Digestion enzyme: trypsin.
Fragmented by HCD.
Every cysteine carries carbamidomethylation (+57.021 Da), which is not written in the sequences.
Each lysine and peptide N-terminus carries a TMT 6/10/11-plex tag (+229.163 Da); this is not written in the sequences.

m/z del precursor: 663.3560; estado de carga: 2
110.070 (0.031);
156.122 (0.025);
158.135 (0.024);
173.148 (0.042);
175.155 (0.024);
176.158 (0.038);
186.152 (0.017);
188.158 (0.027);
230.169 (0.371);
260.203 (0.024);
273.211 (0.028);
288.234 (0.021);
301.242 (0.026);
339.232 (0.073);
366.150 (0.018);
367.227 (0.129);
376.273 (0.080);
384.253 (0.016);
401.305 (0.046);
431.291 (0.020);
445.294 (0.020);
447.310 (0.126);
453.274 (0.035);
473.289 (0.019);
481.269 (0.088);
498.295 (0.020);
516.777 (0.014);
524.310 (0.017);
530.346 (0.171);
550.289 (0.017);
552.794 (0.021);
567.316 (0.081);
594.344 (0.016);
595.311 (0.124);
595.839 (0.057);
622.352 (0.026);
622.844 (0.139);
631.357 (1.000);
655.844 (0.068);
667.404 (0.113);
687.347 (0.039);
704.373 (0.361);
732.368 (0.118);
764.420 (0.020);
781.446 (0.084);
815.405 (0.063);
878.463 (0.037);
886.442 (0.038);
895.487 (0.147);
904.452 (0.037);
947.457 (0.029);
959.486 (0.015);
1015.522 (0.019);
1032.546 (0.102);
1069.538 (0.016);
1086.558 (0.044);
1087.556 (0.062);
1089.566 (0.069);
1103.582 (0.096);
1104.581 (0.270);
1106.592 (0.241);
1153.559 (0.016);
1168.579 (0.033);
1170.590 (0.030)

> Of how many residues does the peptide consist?
Its length is 7 residues.

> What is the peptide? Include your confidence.
HNNHM[+15.9949]AK (near certain)

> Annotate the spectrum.
110.070 = Imm-H, 230.169 = intact tag, 339.232 = a(1), 367.227 = b(1), 376.273 = y(1), 447.310 = y(2), 453.274 = a(2), 481.269 = b(2), 530.346 = y(3)-CH4SO, 567.316 = a(3), 594.344 = y(3), 595.311 = b(3), 631.357 = prec-CH4SO++, 667.404 = y(4)-CH4SO, 704.373 = a(4), 732.368 = b(4), 781.446 = y(5)-CH4SO, 815.405 = b(5)-CH4SO, 886.442 = b(6)-CH4SO, 895.487 = y(6)-CH4SO, 959.486 = y(6)

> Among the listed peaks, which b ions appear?
b1, b2, b3 and b4.